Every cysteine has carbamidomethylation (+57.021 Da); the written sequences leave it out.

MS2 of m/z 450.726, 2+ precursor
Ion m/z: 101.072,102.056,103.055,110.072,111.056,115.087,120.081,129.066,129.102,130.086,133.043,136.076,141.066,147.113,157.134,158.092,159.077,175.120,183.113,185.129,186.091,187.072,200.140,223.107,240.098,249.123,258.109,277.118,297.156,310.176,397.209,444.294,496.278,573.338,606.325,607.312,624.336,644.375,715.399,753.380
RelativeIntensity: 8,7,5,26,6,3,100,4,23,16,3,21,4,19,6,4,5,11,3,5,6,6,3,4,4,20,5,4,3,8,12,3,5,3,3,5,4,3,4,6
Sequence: FEQVSYK (99%)
Mods: none; Explained intensity: 69%; Cleavages seen: 6 of 6; Source protein: Tripartite tricarboxylate transporter family receptor (L490_0080, A0ABR4RK37); Precursor neutral mass: 899.437 Da
Fragment annotation: 101.072 [Q immonium], 102.056 [E immonium], 120.081 [F immonium], 129.102 [y1-H2O], 130.086 [y1-NH3], 136.076 [Y immonium], 147.113 [y1], 240.098 [internal EQ-H2O], 249.123 [a2], 258.109 [internal EQ], 277.118 [b2], 310.176 [y2], 397.209 [y3], 496.278 [y4], 606.325 [y5-H2O], 607.312 [y5-NH3], 624.336 [y5], 753.380 [y6]

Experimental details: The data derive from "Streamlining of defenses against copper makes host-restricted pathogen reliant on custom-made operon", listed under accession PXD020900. Taxonomy: Bordetella bronchiseptica. The sample: material: cells; medium: Stainer-Scholte medium. The peptides come from proteins digested with trypsin. These spectra were measured on Q Exactive.